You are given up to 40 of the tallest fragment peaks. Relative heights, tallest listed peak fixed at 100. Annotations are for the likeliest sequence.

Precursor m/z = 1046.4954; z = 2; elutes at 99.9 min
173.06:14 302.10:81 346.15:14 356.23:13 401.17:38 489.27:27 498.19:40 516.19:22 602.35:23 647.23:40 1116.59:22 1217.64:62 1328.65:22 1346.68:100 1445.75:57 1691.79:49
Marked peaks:
1346.68  y12
302.10  b3
1217.64  y11
1445.75  y13
1691.79  y15
498.19  b5-18
647.23  b6
401.17  b4
489.27  y4
602.35  y5
1116.59  y10
1328.65  y12-18
516.19  b5
173.06  b2
356.23  y3-18
Peptide: N(+0.98)GEVDMVETGSQELIDQVK
Est. probability: 98%
Runners-up: nothing close
Modifications: deamidation on N1
Formula: C86H142N22O36S
Precursor mass error: +4.0 ppm
Cleavages seen: 10 of 18
Measured neutral mass: 2090.976 Da
Order not shown by the fragments: N1-G2, G10-L14, D16-K19

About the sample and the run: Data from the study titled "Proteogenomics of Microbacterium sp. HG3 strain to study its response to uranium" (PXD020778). The sample was obtained from Microbacterium sp. Experimental condition: strain: HG3. The sample was digested using trypsin. Analysis was carried out on Q Exactive HF.